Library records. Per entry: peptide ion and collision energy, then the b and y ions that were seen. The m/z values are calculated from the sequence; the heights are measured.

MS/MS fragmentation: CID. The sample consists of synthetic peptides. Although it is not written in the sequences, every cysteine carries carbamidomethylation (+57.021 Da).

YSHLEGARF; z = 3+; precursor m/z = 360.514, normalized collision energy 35
(166.086 | 9) "y1"
(197.116 | 1) "y3 2+"
(225.627 | 8) "y4 2+"
(251.103 | 3) "b2"
(315.648 | 12) "b5 2+"
(322.187 | 5) "y2"
(344.158 | 5) "b6 2+"
(346.690 | 8) "y6 2+"
(388.162 | 6) "b3"
(393.224 | 4) "y3"
(415.219 | 12) "y7 2+"
(450.246 | 55) "y4"
(457.728 | 7) "b8 2+"
(458.735 | 100) "y8 2+"
(501.246 | 3) "b4"
(579.289 | 6) "y5"
(692.373 | 4) "y6"

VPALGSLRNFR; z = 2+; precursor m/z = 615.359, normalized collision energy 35
(175.119 | 5) "y1"
(197.128 | 7) "b2"
(268.166 | 15) "b3"
(322.187 | 7) "y2"
(353.211 | 17) "y5 2+"
(381.250 | 7) "b4"
(397.748 | 2) "b8 2+"
(425.238 | 5) "y7 2+"
(436.230 | 20) "y3"
(438.271 | 5) "b5"
(481.780 | 17) "y8 2+"
(517.299 | 17) "y9 2+"
(528.303 | 7) "b10 2+"
(565.825 | 100) "y10 2+"
(592.331 | 12) "y4"
(705.415 | 5) "y5"
(792.448 | 7) "y6"
(794.488 | 15) "b8"
(849.469 | 15) "y7"
(908.531 | 7) "b9"
(962.553 | 5) "y8"
(1033.590 | 7) "y9"
(1055.600 | 32) "b10"

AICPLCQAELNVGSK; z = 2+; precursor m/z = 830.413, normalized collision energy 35
(291.166 | 5) "y3"
(345.159 | 13) "b3"
(390.235 | 3) "y4"
(504.278 | 8) "y5"
(555.296 | 3) "b5"
(617.362 | 9) "y6"
(658.337 | 34) "y12 2+"
(715.327 | 6) "b6"
(738.353 | 100) "y13 2+"
(746.404 | 8) "y7"
(794.895 | 8) "y14 2+"
(817.441 | 7) "y8"
(843.385 | 2) "b7"
(914.422 | 4) "b8"
(945.500 | 9) "y9"
(1043.465 | 6) "b9"
(1105.531 | 15) "y10"
(1156.549 | 8) "b10"
(1218.615 | 2) "y11"
(1270.592 | 3) "b11"
(1315.667 | 65) "y12"
(1369.660 | 11) "b12"
(1426.682 | 2) "b13"
(1475.698 | 2) "y13"
(1513.714 | 2) "b14"

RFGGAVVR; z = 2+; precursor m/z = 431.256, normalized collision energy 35
(175.119 | 96) "y1"
(245.132 | 5) "b5 2+"
(274.187 | 6) "y2"
(294.666 | 1) "b6 2+"
(304.177 | 3) "b2"
(344.200 | 3) "b7 2+"
(353.206 | 4) "y7 2+"
(361.198 | 3) "b3"
(373.256 | 5) "y3"
(418.220 | 4) "b4"
(444.293 | 4) "y4"
(489.257 | 22) "b5"
(501.314 | 6) "y5"
(558.336 | 53) "y6"
(588.325 | 95) "b6"
(687.394 | 100) "b7"
(705.404 | 87) "y7"

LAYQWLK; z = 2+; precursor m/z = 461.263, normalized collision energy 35
(147.113 | 3) "y1"
(185.128 | 21) "b2"
(260.197 | 2) "y2"
(348.192 | 3) "b3"
(369.203 | 12) "y5 2+"
(446.276 | 6) "y3"
(476.250 | 2) "b4"
(574.335 | 9) "y4"
(662.330 | 2) "b5"
(737.398 | 100) "y5"
(775.414 | 9) "b6"
(808.435 | 16) "y6"

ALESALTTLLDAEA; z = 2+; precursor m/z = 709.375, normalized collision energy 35
(290.135 | 4) "y3"
(314.171 | 4) "b3"
(401.203 | 4) "b4"
(405.162 | 17) "y4"
(472.240 | 15) "b5"
(518.246 | 30) "y5"
(585.324 | 75) "b6"
(631.330 | 53) "y6"
(686.372 | 100) "b7"
(732.377 | 30) "y7"
(787.420 | 23) "b8"
(833.425 | 68) "y8"
(900.504 | 19) "b9"
(946.509 | 21) "y9"
(1013.588 | 38) "b10"
(1017.546 | 4) "y10"
(1104.578 | 6) "y11"
(1128.615 | 11) "b11"
(1199.652 | 19) "b12"

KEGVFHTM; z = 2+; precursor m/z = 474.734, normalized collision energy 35
(150.058 | 4) "y1"
(251.106 | 40) "y2"
(258.145 | 11) "b2"
(268.120 | 1) "y4 2+"
(315.166 | 1) "b3"
(317.655 | 4) "y5 2+"
(346.165 | 3) "y6 2+"
(349.685 | 26) "b6 2+"
(388.165 | 15) "y3"
(400.208 | 100) "b7 2+"
(410.687 | 6) "y7 2+"
(414.235 | 15) "b4"
(535.233 | 18) "y4"
(561.303 | 14) "b5"
(634.302 | 4) "y5"
(691.323 | 36) "y6"
(698.362 | 65) "b6"
(799.410 | 7) "b7"
(820.366 | 72) "y7"

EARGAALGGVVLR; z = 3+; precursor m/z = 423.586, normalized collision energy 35
(175.119 | 14) "y1"
(194.139 | 2) "y3 2+"
(201.087 | 4) "b2"
(207.608 | 6) "b4 2+"
(243.674 | 14) "y4 2+"
(272.184 | 14) "y5 2+"
(278.646 | 3) "b6 2+"
(288.203 | 27) "y2"
(300.695 | 45) "y6 2+"
(335.188 | 37) "b7 2+"
(357.188 | 24) "b3"
(363.698 | 31) "b8 2+"
(387.271 | 100) "y3"
(392.209 | 20) "b9 2+"
(392.756 | 15) "y8 2+"
(414.210 | 96) "b4"
(428.274 | 10) "y9 2+"
(441.743 | 34) "b10 2+"
(456.785 | 2) "y10 2+"
(485.247 | 4) "b5"
(486.340 | 18) "y4"
(491.277 | 21) "b11 2+"
(534.835 | 7) "y11 2+"
(543.361 | 38) "y5"
(547.819 | 8) "b12 2+"
(556.284 | 17) "b6"
(570.354 | 8) "y12 2+"
(600.383 | 53) "y6"
(669.368 | 24) "b7"
(713.467 | 2) "y7"
(726.389 | 7) "b8"
(783.411 | 11) "b9"
(784.504 | 4) "y8"